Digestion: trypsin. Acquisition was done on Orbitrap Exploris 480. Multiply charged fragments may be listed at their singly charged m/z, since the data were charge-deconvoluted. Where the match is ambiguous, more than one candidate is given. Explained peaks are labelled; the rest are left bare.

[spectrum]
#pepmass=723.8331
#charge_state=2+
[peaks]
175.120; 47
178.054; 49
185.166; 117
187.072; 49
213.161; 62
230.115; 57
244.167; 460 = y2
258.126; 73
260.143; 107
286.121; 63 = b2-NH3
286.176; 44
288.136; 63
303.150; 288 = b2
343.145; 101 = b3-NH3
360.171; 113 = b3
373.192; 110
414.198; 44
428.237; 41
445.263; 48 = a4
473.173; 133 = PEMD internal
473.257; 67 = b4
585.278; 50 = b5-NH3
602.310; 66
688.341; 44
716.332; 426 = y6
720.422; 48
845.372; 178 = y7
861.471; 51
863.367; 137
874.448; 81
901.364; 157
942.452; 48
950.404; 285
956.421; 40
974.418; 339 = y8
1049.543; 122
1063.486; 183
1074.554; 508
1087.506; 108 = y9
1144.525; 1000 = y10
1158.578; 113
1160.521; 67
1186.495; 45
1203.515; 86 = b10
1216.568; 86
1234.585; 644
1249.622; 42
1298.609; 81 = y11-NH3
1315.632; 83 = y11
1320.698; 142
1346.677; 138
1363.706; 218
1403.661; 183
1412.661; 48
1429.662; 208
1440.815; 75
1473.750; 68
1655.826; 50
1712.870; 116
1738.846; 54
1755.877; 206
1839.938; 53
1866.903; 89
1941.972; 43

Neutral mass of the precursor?
1445.652 Da. Working: subtract the proton mass 1.00728 from the m/z, then multiply by 2.

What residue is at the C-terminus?
Lysine, symbol K.

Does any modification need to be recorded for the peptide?
Yes, the peptide bears carbamylation on K2.

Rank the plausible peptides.
1. MK[+43.0058]GLEEPEMDPK, probability 90%

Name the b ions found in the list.
b2, b3, b4 and b10.